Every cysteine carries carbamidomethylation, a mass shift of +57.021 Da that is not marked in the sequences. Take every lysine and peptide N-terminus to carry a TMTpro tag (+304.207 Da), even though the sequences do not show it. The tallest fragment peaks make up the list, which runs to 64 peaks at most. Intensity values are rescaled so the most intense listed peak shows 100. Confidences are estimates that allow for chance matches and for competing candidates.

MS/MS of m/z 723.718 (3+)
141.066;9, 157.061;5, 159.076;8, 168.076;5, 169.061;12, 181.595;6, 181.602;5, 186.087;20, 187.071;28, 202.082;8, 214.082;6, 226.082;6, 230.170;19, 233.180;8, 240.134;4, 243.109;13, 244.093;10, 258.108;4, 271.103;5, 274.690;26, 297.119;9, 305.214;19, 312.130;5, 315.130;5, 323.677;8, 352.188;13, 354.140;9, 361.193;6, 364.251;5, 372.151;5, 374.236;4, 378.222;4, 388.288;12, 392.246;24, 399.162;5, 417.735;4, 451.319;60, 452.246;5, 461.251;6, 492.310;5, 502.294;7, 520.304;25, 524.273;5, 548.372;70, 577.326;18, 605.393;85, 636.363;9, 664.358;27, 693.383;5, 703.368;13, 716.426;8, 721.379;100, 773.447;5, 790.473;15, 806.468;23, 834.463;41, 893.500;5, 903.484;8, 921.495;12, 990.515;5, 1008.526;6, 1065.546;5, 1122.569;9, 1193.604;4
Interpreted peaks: 451.32 y1 +K, 548.37 y2 +P, 274.69 y2 2+, 605.39 y3 +G, 790.47 y5 +GQ, 392.25 b1 +S, 520.30 b2 +Q, 577.33 b3 +G, 664.36 b4 +S, 721.38 b5 +G, 834.46 b6 +L, 921.50 b7 +S, 1008.53 b8 +S, 1065.55 b9 +G, 1122.57 b10 +G, 1193.60 b11 +A, 716.43 y4-NH3, 773.45 y5-NH3, 502.29 b2-H2O, 703.37 b5-H2O, 903.48 b7-H2O, 990.52 b8-H2O, 364.25 a1, 492.31 a2, 636.36 a4, 693.38 a5, 806.47 a6, 893.50 a7, 159.08 internal-GE-CO, 169.06 internal-GE-H2O, 186.09 internal-QG, 187.07 internal-GE, 202.08 internal-GSG, 226.08 internal-GEG-H2O, 243.11 internal-GQG, 244.09 internal-GEG, 258.11 internal-AGE, 297.12 internal-EGQ-H2O, 315.13 internal-EGQ, 372.15 internal-GEGQ, 305.21 cleaved tag
Peptide: SQGSGLSSGGAGEGQGPK (confidence 0.99)
Monoisotopic mass: 2168.1319 Da
Matched intensity: 83%
Backbone bonds with an ion: 15 of 17
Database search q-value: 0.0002
Protein: Bifunctional glutamate/proline--tRNA ligase (Eprs1, Q8CGC7)

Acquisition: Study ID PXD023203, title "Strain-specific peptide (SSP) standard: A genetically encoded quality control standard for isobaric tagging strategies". The specimen is from Mus musculus. The protease used was trypsin. Instrument: Orbitrap Eclipse, HCD.